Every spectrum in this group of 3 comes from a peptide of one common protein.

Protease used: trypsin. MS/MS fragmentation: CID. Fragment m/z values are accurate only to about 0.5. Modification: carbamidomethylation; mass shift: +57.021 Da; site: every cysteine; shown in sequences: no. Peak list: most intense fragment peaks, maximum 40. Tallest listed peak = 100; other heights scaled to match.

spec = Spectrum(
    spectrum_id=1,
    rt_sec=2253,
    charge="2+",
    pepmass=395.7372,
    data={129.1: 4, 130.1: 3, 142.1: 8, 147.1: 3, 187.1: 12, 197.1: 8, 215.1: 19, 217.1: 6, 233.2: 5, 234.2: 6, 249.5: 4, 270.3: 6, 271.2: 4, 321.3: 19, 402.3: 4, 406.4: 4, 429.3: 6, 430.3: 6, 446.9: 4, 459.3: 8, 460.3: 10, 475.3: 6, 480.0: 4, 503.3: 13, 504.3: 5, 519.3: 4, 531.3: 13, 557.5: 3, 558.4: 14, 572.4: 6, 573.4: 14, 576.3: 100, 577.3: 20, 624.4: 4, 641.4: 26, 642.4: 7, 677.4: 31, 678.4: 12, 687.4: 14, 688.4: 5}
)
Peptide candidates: {"ITTQLSK": "98%"}
Peak labels: 129.1 = y1-H2O, 147.1 = y1, 187.1 = a2, 197.1 = b2-H2O, 215.1 = b2, 217.1 = y2-NH3, 234.2 = y2, 475.3 = y4, 558.4 = y5-H2O, 576.3 = y5, 577.3 = y5 13C, 677.4 = y6, 678.4 = y6 13C

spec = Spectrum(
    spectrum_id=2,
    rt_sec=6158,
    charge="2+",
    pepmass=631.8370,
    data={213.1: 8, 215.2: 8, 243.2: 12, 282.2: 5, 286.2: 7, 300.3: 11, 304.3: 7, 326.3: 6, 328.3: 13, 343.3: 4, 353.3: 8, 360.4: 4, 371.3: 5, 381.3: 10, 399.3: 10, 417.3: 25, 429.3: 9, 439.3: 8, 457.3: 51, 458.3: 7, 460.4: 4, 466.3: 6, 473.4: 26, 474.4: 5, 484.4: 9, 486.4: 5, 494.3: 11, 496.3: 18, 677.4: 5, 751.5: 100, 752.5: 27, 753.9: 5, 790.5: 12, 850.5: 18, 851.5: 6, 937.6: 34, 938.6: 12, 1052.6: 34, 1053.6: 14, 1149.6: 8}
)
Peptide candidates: {"LPDSVYDLNVK": "99%"}
Peak labels: 326.3 = b3, 343.3 = y3-NH3, 360.4 = y3, 460.4 = y8-H2O^2, 473.4 = y4, 474.4 = y4 13C, 484.4 = a5, 494.3 = b5-H2O, 751.5 = y6, 752.5 = y6 13C, 790.5 = b7, 850.5 = y7, 851.5 = y7 13C, 937.6 = y8, 938.6 = y8 13C, 1052.6 = y9, 1053.6 = y9 13C, 1149.6 = y10

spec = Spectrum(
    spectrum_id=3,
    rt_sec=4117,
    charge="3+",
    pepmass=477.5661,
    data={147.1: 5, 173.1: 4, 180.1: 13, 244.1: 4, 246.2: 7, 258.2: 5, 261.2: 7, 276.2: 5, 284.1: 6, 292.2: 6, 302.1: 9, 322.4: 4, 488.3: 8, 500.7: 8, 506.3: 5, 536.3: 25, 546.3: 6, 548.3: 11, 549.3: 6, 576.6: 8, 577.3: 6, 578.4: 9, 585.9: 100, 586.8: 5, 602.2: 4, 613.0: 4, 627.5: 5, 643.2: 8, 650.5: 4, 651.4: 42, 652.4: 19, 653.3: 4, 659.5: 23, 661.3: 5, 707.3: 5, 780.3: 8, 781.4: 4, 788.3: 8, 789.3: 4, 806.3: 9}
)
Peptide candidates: {"LM(ox)VADLEHTEEK": "99%"}
Peak labels: 147.1 = y1, 261.2 = b2, 276.2 = y2, 488.3 = y4-H2O, 500.7 = y8^2, 506.3 = y4, 536.3 = y9^2, 546.3 = b5, 578.4 = b10^2, 585.9 = y10^2, 643.2 = y5 or b11^2, 659.5 = y11^2 or b6, 788.3 = b7, 789.3 = b7 13C

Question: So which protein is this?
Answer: PtrB protein (ptrB, Q6MII2, Bdellovibrio bacteriovorus).

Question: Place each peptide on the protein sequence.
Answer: ITTQLSK (29-35), LMVADLEHTEEK (310-321), LPDSVYDLNVK (401-411).

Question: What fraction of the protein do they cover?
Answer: 30 of the 697 residues, or 4%.